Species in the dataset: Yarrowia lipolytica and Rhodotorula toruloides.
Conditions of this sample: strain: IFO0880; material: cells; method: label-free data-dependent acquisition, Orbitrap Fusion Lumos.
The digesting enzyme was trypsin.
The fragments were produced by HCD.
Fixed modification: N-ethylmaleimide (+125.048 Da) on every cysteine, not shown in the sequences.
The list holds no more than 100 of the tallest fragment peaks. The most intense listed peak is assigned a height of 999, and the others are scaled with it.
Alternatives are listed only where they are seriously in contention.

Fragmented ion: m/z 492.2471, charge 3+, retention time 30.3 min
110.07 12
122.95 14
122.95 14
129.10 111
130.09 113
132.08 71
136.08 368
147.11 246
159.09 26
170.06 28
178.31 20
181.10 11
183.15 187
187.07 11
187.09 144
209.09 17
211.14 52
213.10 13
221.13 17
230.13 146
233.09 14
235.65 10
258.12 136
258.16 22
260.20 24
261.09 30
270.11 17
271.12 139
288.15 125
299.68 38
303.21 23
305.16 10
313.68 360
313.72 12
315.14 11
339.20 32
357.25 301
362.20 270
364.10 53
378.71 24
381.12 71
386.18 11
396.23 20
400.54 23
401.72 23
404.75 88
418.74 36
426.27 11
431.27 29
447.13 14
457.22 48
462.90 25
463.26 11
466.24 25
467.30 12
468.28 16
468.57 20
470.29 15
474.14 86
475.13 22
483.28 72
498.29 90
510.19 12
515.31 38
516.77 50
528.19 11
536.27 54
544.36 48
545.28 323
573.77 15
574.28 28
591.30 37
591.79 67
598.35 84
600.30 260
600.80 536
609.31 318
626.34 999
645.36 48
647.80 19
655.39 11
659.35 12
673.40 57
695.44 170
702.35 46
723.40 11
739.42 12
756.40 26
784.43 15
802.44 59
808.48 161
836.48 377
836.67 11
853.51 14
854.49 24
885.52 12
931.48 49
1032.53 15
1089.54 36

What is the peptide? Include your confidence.
#1 AWQGTEEELQRK, almost certain

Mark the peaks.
{"y1+": 147.11, "y2+": 303.21, "y3+": 431.27, "y4+": 544.36, "y5+": 673.40, "y6+": 802.44, "y6++": 401.72, "y7+": 931.48, "y7++": 466.24, "y8+": 1032.53, "y8++": 516.77, "y9+": 1089.54, "y9++": 545.28, "y10++": 609.31, "y11++": 702.35, "y11+++": 468.57, "b2+": 258.12, "b3+": 386.18, "y1-H2O+": 129.10, "y1-NH3+": 130.09, "y5-H2O+": 655.39, "y6-H2O+": 784.43, "y10-H2O++": 600.30, "y10-NH3++": 600.80, "a2+": 230.13, "imm W": 159.09}
Probably co-isolated: MRPLQPIK [z=2] - y2+ 260.20, b2+ 288.15, y3+ 357.25, b4+ 498.29, b5+ 626.34, y6+ 695.44, b7+ 836.48